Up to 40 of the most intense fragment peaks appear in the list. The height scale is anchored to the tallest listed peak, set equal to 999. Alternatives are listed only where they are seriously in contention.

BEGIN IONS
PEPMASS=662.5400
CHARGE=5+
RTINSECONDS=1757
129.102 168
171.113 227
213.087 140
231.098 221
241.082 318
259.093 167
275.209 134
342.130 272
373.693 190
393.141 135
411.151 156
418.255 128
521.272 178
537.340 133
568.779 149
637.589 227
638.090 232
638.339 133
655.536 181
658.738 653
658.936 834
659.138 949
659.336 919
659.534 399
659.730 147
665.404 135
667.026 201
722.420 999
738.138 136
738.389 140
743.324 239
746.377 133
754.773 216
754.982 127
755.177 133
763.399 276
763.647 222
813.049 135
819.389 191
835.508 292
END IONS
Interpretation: EETSSNLPGKEHPGRPPSSPTDATIGQYVKK at M+1
Confidence: low, 60%
Precursor neutral mass: 3307.664 Da (M+1 peak)
Ions assigned: 129.102 y1-H2O; 171.113 internal-IG; 231.098 a2; 241.082 b2-H2O; 259.093 b2; 275.209 y2; 342.130 b3-H2O; 418.255 y7++; 537.340 y4; 658.738 precursor-H2O^5; 658.936 precursor-NH3^5; 659.138 precursor-NH3^5 M+1; 659.336 precursor-NH3^5 M+2; 659.534 precursor-NH3^5 M+3; 665.404 y5; 667.026 y19+++; 722.420 y6; 743.324 b7-H2O; 835.508 y7

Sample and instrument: Species of origin: Homo sapiens. The digestion used trypsin. Which fragmentation method? HCD.